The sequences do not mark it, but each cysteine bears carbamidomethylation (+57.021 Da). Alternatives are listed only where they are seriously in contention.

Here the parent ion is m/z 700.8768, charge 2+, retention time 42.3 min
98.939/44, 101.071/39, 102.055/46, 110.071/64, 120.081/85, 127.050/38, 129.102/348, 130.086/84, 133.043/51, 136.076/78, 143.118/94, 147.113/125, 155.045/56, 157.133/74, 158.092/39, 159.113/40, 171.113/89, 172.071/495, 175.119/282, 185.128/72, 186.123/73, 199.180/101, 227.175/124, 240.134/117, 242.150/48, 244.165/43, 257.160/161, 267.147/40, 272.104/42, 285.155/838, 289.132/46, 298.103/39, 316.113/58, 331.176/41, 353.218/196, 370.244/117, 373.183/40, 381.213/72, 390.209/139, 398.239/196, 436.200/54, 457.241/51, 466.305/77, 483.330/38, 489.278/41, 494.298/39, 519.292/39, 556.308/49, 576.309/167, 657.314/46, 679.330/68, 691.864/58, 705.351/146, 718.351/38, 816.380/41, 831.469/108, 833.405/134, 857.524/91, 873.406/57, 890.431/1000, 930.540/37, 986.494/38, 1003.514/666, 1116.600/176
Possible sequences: {"GNLLLGQESVSQR": "high, 99%"}
PTMs: none; Matched intensity: 68%; Backbone bonds with an ion: 10 of 12; Source protein: Peptidase M16-like protein (Moth_1059, Q2RJL6); Protein's organism: Moorella thermoacetica; Precursor neutral mass: 1399.739 Da
Fragment matches: [(101.07, "immonium Q"), (102.06, "immonium E"), (143.12, "LG-CO internal"), (155.05, "b2-NH3"), (158.09, "y1-NH3"), (171.11, "LG internal"), (172.07, "b2"), (175.12, "y1"), (199.18, "LL-CO internal"), (227.18, "LL internal"), (257.16, "a3"), (267.15, "b3-H2O"), (285.16, "b3"), (370.24, "a4"), (373.18, "y3-NH3"), (381.21, "b4-NH3"), (390.21, "y3"), (398.24, "b4"), (489.28, "y4"), (494.30, "b5-NH3"), (576.31, "y5"), (705.35, "y6"), (816.38, "y7-NH3"), (833.41, "y7"), (873.41, "y8-NH3"), (890.43, "y8"), (986.49, "y9-NH3"), (1003.51, "y9"), (1116.60, "y10")]

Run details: Organism(s): Moorella thermoacetica ATCC 39073. Sample details: strain: ATCC 39073; material: spores; treatment: sporulation at 55 °C; medium: meat liver agar; extract: total spore protein extract. Protein cleavage by trypsin. Acquisition: HCD on Exactive Plus.